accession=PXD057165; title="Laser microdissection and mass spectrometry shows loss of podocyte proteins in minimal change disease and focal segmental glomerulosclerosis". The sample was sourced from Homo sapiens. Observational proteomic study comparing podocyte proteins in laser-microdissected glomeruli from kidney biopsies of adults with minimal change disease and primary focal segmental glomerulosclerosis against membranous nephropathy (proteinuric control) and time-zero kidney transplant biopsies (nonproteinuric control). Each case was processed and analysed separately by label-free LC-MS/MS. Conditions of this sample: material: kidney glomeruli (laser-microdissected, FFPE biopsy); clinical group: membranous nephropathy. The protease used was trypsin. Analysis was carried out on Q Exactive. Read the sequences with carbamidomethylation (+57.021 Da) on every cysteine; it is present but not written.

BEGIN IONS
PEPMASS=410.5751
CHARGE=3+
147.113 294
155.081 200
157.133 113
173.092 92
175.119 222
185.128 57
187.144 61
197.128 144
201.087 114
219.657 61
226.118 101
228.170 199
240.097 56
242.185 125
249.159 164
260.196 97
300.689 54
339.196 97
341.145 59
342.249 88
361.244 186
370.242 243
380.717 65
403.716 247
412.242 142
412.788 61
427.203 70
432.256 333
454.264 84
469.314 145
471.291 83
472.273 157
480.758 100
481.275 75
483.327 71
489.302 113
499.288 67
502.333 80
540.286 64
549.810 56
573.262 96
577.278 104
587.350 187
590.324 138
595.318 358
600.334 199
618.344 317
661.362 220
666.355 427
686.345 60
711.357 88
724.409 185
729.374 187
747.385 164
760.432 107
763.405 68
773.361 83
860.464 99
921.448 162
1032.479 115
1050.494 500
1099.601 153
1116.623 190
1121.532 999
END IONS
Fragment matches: y1 (147.113), y2 (260.196), y3 (361.244), y4 (489.302), y5 (618.344), y6 (747.385), y7 (860.464), y9 (1116.623), b2 (242.185), b3 (370.242), b4 (483.327), y4-H2O (471.291), y4-NH3 (472.273), y5-H2O (600.334), y6-H2O (729.374), y9-NH3 (1099.601), y9-H2O++ (549.810), a3 (342.249), internal KQIE (499.288)
Peptide: LKQIEEQTIK
Estimated confidence: almost certain
PTMs: none
Formula: C54H96N14O18
Precursor error: +0.6 ppm
Intensity explained: 29%
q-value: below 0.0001
Protein match: Radixin (RDX, P35241)
Location: 351-360
Organism: Homo sapiens
Stretches of unproven order: none